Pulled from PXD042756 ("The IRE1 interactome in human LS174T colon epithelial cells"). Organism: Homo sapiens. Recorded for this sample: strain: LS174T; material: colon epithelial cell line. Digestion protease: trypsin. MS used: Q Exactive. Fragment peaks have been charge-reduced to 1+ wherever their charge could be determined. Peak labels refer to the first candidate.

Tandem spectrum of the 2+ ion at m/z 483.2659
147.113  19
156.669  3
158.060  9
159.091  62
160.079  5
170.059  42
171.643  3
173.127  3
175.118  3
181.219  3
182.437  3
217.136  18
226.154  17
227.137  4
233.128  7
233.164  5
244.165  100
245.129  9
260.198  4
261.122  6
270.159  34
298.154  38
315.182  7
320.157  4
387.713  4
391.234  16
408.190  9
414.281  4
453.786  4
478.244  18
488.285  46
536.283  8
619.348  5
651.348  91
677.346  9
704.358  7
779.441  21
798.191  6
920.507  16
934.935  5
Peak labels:
m/z 147.113: y1
m/z 244.165: y2
m/z 391.234: y3
m/z 488.285: y4
m/z 651.348: y5
m/z 779.441: y6
m/z 315.182: b2
m/z 478.244: b3
m/z 226.154: y2-H2O
m/z 227.137: y2-NH3
m/z 298.154: b2-NH3
m/z 704.358: b5-H2O
m/z 233.128: internal-YP-CO
m/z 245.129: internal-PF
m/z 261.122: internal-YP
m/z 408.190: internal-YPF
m/z 536.283: internal-KYPF
m/z 159.091: imm W
Best hit: WKYPFPK
Certainty: confident, 99%
Mods: none | Calculated monoisotopic mass: 964.5171 Da | Mass error: +0.2 ppm | Matched intensity: 72% | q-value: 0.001 | Taxon: Homo sapiens | Precursor neutral mass: 964.517 Da